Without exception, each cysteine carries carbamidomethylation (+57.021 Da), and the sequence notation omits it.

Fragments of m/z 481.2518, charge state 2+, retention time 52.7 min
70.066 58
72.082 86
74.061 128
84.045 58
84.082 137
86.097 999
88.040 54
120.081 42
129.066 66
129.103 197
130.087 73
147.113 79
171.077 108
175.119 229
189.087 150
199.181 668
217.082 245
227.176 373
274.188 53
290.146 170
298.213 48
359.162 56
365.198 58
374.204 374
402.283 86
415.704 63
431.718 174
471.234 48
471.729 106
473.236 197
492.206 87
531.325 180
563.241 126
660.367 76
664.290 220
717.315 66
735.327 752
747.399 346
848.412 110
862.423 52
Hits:
1. ILATASDDR (confident)
Mods: none
Calculated monoisotopic mass: 960.4876 Da
Precursor mass error: +1.5 ppm
Matched intensity: 58%
Protein's organism: Saccharomyces cerevisiae
Stretches of unproven order: S6-D7
Assigned peaks:
70.066 58 n/a
72.082 86 n/a
74.061 128 imm(T)
84.045 58 n/a
84.082 137 n/a
86.097 999 imm(L/I)
88.040 54 imm(D)
120.081 42 n/a
129.066 66 n/a
129.103 197 n/a
130.087 73 n/a
147.113 79 n/a
171.077 108 n/a
175.119 229 y1
189.087 150 n/a
199.181 668 a2
217.082 245 n/a
227.176 373 b2
274.188 53 n/a
290.146 170 y2
298.213 48 b3
359.162 56 y7-H2O²⁺
365.198 58 n/a
374.204 374 n/a
402.283 86 n/a
415.704 63 y8-H2O²⁺
431.718 174 n/a
471.234 48 n/a
471.729 106 n/a
473.236 197 n/a
492.206 87 y4
531.325 180 n/a
563.241 126 y5
660.367 76 n/a
664.290 220 y6
717.315 66 y7-H2O
735.327 752 y7
747.399 346 n/a
848.412 110 y8
862.423 52 n/a

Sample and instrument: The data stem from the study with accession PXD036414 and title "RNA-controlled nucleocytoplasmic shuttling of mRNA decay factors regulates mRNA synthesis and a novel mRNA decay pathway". The sample analysed here came from Saccharomyces cerevisiae. The sample: treatment: anti-FLAG pull-down (bait Xrn1-FLAG); extract: SDS-PAGE in-gel tryptic digest. The proteins underwent trypsin digestion. The spectra come from Q Exactive, and fragmentation was by HCD.